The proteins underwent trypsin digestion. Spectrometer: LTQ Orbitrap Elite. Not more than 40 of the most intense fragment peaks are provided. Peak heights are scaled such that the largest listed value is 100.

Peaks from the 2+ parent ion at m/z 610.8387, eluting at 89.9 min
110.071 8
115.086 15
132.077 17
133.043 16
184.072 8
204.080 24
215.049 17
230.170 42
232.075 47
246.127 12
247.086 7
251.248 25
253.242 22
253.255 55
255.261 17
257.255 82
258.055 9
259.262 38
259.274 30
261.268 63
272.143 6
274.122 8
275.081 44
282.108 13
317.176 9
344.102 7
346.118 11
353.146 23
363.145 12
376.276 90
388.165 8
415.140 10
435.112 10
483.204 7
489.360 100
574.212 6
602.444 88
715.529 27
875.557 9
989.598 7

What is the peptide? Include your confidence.
AC(+57.02)NC(+57.02)LLLK(+229.16)
Estimated confidence: secure, 99%
Close rivals: -

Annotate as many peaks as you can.
489.360 y2, 376.276 y1, 602.444 y3, 232.075 b2, 230.170 intact tag, 715.529 y4, 204.080 a2, 133.043 immonium C(cam), 346.118 b3, 435.112 internal-C(+57.02)NC(+57.02), 875.557 y5, 388.165 internal-NC(+57.02)L, 989.598 y6

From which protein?
Enolase (MGAL_10B060766, A0A8B6C2P9), residues 337 to 344; the same sequence is also encoded elsewhere (other genes: 1).